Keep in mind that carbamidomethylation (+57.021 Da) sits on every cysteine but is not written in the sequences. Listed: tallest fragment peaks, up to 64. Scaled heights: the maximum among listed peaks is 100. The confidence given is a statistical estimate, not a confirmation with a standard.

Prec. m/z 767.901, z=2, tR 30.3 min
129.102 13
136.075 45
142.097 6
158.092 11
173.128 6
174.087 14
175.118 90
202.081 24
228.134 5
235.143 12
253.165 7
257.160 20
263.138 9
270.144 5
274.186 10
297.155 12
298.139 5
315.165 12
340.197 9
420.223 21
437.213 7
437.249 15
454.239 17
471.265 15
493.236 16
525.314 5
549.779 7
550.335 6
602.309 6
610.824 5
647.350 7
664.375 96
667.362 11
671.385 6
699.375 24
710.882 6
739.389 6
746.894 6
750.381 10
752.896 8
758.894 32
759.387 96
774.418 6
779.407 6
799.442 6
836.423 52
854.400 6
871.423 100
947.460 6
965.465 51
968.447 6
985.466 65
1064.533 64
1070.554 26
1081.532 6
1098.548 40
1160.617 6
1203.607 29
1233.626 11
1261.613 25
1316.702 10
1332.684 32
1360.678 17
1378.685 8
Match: NSLRVEGDNIYVR (99%)
Elemental formula: C65H107N21O22
Cleavages seen: 12 of 12
Species: Homo sapiens
Observed mass: 1533.787 Da
Ion assignments: 136.075 (imm(Y)), 158.092 (y1-NH3), 174.087 (a2), 175.118 (y1), 202.081 (b2), 228.134 (internal-NI), 235.143 (internal-YV-CO), 257.160 (y2-NH3), 263.138 (internal-YV), 274.186 (y2), 297.155 (b3-H2O), 298.139 (b3-NH3), 315.165 (b3), 420.223 (y3-NH3), 437.249 (y3), 454.239 (b4-NH3), 471.265 (b4), 493.236 (b9++), 549.779 (b10++), 550.335 (y4), 602.309 (y10-NH3++), 610.824 (y10++), 647.350 (y5-NH3), 664.375 (y5), 667.362 (y11++), 671.385 (a6), 699.375 (b6), 710.882 (y12++), 758.894 (precursor-H2O++), 759.387 (precursor-NH3++), 779.407 (y6), 836.423 (y7), 854.400 (b8-NH3), 871.423 (b8), 947.460 (y8-H2O), 965.465 (y8), 968.447 (b9-NH3), 985.466 (b9), 1064.533 (y9), 1070.554 (a10), 1081.532 (b10-NH3), 1098.548 (b10), 1203.607 (y10-NH3), 1261.613 (b11), 1316.702 (y11-NH3), 1332.684 (a12), 1360.678 (b12)

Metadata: Biological source: Homo sapiens. Recorded for this sample: clinical group: histologically normal; time: fetal; material: heart; extract: basic reversed-phase peptide fractionation; method: basic reversed-phase fractionation, LTQ Orbitrap Elite; fraction: 26. Digest: trypsin. Note that fragmentation was by HCD.